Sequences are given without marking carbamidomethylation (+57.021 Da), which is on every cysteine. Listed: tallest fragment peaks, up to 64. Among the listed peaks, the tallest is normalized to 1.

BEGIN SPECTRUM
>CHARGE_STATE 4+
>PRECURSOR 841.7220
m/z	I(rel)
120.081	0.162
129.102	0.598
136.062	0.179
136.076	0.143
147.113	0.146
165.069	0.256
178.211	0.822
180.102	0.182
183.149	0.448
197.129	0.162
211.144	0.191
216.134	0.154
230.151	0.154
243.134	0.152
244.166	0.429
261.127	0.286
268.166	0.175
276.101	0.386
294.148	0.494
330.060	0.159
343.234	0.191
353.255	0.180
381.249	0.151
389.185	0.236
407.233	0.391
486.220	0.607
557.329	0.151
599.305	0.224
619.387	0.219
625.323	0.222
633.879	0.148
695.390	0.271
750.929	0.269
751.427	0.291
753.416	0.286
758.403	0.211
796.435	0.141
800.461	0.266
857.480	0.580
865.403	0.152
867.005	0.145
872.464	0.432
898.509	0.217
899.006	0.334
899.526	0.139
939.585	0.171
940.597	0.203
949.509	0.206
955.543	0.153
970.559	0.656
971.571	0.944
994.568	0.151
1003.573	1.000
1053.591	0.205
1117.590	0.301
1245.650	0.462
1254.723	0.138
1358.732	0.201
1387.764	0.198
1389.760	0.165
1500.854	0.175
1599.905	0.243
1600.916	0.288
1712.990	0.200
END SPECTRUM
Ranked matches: no reliable match
Neutral mass: 3362.859 Da

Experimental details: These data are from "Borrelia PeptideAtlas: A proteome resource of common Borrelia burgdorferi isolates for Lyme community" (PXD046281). Sampled organism(s): Borreliella burgdorferi. Recorded for this sample: run type: fraction series; strain: B31-5A4; extract: total proteome, high pH reversed-phase fractionation; fraction: fraction 2.